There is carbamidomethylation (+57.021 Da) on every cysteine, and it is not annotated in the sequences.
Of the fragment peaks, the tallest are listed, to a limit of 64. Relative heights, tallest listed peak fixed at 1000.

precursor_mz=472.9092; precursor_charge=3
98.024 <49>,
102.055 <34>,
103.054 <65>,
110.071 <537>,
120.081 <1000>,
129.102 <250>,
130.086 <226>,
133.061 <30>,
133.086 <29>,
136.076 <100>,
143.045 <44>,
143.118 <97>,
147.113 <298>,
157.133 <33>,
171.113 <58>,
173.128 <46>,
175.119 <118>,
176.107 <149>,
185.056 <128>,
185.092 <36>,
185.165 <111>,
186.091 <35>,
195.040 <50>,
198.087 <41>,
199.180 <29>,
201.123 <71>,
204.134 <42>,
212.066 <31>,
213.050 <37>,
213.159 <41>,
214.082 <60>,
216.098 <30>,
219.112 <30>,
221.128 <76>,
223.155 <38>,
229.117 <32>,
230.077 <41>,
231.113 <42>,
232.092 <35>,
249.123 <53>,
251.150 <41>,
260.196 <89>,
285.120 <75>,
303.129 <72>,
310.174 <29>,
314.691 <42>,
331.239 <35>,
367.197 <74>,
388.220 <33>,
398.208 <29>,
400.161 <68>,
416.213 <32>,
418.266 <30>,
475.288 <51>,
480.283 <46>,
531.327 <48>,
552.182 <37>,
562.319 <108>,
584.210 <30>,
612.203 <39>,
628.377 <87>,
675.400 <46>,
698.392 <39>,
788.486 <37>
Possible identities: {"DNDFHLLSGSAIK": "99%"}
Calculated mass: 1415.7045 Da
Intensity explained: 60%
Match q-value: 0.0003
Order not fixed by the main ion series: D1-N2, D3-H5, S10-A11
Fragment matches: 110.071 = immonium H | 120.081 = immonium F | 129.102 = y1-H2O | 130.086 = y1-NH3 | 147.113 = y1 | 198.087 = internal GSA-H2O | 201.123 = y4-NH3++ | 212.066 = b2-H2O | 213.050 = b2-NH3 | 214.082 = internal SGS-H2O | 216.098 = internal GSA | 223.155 = internal HL-CO | 230.077 = b2 | 232.092 = internal SGS | 251.150 = internal HL | 260.196 = y2 | 303.129 = internal SGSA | 400.161 = internal DFH | 418.266 = y4 | 475.288 = y5 | 562.319 = y6 | 612.203 = b5-NH3 | 675.400 = y7 | 788.486 = y8

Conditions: Enzyme: trypsin. Fragmentation type: HCD.